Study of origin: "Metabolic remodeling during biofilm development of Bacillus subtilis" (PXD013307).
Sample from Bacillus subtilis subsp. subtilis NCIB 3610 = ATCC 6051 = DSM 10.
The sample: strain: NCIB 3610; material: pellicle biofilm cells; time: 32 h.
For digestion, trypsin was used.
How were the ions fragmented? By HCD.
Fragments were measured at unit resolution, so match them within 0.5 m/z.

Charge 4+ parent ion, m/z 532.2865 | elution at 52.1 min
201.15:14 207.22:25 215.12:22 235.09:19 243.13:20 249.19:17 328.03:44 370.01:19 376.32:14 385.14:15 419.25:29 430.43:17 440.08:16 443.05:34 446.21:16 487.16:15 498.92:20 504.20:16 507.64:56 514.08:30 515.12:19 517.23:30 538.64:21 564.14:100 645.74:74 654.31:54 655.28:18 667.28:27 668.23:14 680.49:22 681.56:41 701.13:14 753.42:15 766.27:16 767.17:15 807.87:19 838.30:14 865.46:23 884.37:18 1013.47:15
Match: GKPVMPGVAYLEMVHAAVTR - confident
Formula: C95H156N26O25S2
Bond coverage: 11 of 19
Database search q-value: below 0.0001
Annotated peaks:
201.15 14 ?
207.22 25 ?
215.12 22 ?
235.09 19 ?
243.13 20 ?
249.19 17 ?
328.03 44 y6++
370.01 19 ?
376.32 14 y10+++
385.14 15 ?
419.25 29 b9++
430.43 17 ?
440.08 16 ?
443.05 34 y8++
446.21 16 y4
487.16 15 ?
498.92 20 ?
504.20 16 ?
507.64 56 y9++
514.08 30 ?
515.12 19 ?
517.23 30 y5
538.64 21 ?
564.14 100 y10++
645.74 74 y11++
654.31 54 y6
655.28 18 y6 iso1
667.28 27 b7
668.23 14 b7 iso1
680.49 22 ?
681.56 41 ?
701.13 14 ?
753.42 15 y7
766.27 16 b8
767.17 15 ?
807.87 19 y15++
838.30 14 ?
865.46 23 ?
884.37 18 y8
1013.47 15 y9